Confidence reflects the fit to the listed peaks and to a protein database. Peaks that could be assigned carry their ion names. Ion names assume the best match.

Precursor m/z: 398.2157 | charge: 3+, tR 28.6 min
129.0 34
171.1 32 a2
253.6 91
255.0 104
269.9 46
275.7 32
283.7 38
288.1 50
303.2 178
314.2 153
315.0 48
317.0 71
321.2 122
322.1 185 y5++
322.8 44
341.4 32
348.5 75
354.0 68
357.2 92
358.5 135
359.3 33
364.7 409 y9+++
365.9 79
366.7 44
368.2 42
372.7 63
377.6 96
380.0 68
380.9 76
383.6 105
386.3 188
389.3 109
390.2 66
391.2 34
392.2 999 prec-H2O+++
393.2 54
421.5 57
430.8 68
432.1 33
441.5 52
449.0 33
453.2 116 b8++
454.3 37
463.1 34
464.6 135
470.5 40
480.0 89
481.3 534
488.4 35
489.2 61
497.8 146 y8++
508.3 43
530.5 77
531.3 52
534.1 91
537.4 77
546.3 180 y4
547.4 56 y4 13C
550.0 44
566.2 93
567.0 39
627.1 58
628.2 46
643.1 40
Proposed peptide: TPLHTPEELR (prob. 95%)
Mods: none | Backbone bonds with an ion: 5 of 9 | Neutral mass: 1191.625 Da | Order not fixed by the main ion series: L3-T5, L9-R10

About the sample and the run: Digest: trypsin. Dissociation method: CID. Fragment m/z values are accurate only to about 0.5.